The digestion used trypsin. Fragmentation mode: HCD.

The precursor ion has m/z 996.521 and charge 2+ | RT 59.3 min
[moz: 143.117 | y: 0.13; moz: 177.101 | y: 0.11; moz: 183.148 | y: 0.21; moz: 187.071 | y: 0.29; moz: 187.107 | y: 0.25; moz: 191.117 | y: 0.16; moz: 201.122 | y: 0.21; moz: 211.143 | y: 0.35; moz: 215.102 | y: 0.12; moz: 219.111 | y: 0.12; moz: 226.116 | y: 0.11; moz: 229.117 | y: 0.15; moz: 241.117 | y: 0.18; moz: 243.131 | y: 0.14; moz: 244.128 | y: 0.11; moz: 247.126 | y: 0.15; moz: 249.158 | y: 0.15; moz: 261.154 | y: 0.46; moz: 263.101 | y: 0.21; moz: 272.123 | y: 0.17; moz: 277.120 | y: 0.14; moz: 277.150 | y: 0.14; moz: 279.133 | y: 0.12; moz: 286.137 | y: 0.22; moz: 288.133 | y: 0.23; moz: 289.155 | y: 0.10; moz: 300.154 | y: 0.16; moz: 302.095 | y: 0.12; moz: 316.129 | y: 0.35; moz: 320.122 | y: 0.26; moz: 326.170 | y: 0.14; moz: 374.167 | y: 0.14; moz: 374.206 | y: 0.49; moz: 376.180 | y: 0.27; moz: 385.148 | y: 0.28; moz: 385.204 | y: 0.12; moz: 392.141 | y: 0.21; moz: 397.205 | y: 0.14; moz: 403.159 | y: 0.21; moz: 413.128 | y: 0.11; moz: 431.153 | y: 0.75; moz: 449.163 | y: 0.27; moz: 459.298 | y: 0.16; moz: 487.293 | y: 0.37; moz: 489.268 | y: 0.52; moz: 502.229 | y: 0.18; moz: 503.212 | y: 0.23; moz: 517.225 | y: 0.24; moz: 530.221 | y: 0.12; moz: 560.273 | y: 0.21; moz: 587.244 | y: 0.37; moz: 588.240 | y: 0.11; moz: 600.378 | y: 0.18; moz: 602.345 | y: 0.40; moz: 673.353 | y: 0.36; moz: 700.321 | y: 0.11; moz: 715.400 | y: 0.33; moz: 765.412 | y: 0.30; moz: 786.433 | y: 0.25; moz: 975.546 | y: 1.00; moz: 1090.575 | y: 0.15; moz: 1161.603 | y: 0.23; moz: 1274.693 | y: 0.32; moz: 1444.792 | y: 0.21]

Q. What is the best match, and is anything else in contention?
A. EGFDVGIIADPLYILDNK, secure

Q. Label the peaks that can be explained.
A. y8+ = 975.546 | b4-H2O+ = 431.153 | y4+ = 489.268 | PLY internal = 374.206 | y2+ = 261.154 | y5+ = 602.345 | b6-H2O+ = 587.244 | PL internal = 211.143 | b3-H2O+ = 316.129 | PLYILD internal = 715.400 | y11+ = 1274.693 | y6+ = 765.412 | b2+ = 187.071 | b4+ = 449.163 | y3+ = 376.180 | GFD internal = 320.122 | DV-CO internal = 187.107 | y10+ = 1161.603 | PL-CO internal = 183.148 | FD internal = 263.101 | LD-CO internal = 201.122 | y13+ = 1444.792 | DVG internal = 272.123 | IAD internal = 300.154 | y9+ = 1090.575 | LD internal = 229.117 | IADP internal = 397.205 | DPL internal = 326.170 | DV internal = 215.102 | b5-H2O+ = 530.221 | DVGI internal = 385.204 | y2-NH3+ = 244.128 | b7-H2O+ = 700.321

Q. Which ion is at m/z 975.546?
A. Peak at m/z 975.546, assigned y8+: the last 8 residues (PLYILDNK), charge 1+.